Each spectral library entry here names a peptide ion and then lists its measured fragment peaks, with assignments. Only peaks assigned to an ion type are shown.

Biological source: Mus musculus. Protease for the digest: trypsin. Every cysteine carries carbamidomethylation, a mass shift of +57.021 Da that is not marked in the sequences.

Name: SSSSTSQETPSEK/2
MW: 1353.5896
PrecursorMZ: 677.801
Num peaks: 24
102.055 88 immonium E
147.076 215 a(2)+
147.112 115 y(1)+
157.061 214 b(2)-H2O+
175.071 292 b(2)+
240.097 75 int(QE-H2O)
244.092 288 b(3)-H2O+
258.108 68 int(QE)
276.155 83 y(2)+
331.126 132 b(4)-H2O+
345.141 79 int(SQE)
442.232 81 y(4)-H2O+
444.206 149 y(8)-H2O++
460.241 999 y(4)+
503.737 75 y(9)++
561.288 309 y(5)+
672.325 99 y(6)-H2O+
690.333 277 y(6)+
801.364 141 y(7)-NH3+
818.387 261 y(7)+
905.423 510 y(8)+
1006.469 300 y(9)+
1093.497 245 y(10)+
1180.524 246 y(11)+
P(correct): 0.99

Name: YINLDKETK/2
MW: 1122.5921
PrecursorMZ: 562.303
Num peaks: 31
129.102 124 y(1)-H2O+
130.086 39 y(1)-NH3+
136.076 999 immonium Y
147.113 67 y(1)+
200.139 31 int(IN-CO)
228.135 67 int(IN)
230.150 17 y(2)-H2O+
244.128 40 int(DK)
248.161 87 y(2)+
249.159 643 a(2)+
277.155 111 b(2)+
343.159 23 int(NLD)
359.193 44 y(3)-H2O+
373.173 19 int(DKE)
377.204 36 y(3)+
391.198 70 b(3)+
424.227 62 y(7)++
471.254 19 int(NLDK)
480.769 51 y(8)++
486.256 16 int(LDKE)
505.298 78 y(4)+
602.312 19 y(5)-H2O+
619.312 19 b(5)+
620.326 100 y(5)+
733.406 108 y(6)+
829.441 40 y(7)-H2O+
830.425 106 y(7)-NH3+
847.451 448 y(7)+
858.441 19 b(7)-H2O+
876.452 18 b(7)+
960.532 46 y(8)+
P(correct): 0.99